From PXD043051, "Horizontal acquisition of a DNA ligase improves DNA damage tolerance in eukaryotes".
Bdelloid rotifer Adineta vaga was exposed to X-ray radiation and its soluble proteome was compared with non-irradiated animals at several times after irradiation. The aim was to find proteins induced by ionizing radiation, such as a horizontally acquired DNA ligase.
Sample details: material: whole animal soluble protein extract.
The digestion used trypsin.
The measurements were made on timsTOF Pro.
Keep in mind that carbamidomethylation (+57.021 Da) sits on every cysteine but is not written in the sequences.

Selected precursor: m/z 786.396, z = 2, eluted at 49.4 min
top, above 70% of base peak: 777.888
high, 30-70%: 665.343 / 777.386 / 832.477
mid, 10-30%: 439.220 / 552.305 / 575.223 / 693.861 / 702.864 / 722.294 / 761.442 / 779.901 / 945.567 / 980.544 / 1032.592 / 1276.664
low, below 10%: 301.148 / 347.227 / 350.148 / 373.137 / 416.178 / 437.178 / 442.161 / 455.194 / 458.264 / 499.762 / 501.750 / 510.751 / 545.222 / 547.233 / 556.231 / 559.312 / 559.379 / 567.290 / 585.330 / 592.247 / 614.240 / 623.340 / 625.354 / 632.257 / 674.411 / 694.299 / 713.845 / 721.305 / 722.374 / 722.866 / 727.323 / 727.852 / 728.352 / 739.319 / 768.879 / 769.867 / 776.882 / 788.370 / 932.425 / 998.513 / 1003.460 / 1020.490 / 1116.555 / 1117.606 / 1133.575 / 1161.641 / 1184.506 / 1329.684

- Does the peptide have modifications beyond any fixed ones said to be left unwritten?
  No, nothing to report.

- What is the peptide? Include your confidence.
  QNPDHFPLALYEK
Probability correct: 0.99
Other contenders: n/a

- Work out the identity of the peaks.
  439.220 [y3+] | 552.305 [y4+] | 623.340 [y5+] | 980.544 [y8+] | 1117.606 [y9+] | 559.312 [y9++] | 1329.684 [y11+] | 665.343 [y11++] | 722.374 [y12++] | 455.194 [b4+] | 592.247 [b5+] | 739.319 [b6+] | 1020.490 [b9+] | 510.751 [b9++] | 1133.575 [b10+] | 567.290 [b10++] | 713.845 [y12-NH3++] | 437.178 [b4-H2O+] | 575.223 [b5-NH3+] | 721.305 [b6-H2O+] | 722.294 [b6-NH3+] | 932.425 [b8-NH3+] | 1003.460 [b9-NH3+] | 501.750 [b9-H2O++] | 1116.555 [b10-NH3+] | 777.386 [precursor-H2O++] | 777.888 [precursor-NH3++] | 350.148 [int. PDH]

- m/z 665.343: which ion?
  Ion y11++ is the peak at m/z 665.343: the last 11 residues (PDHFPLALYEK), charge 2+.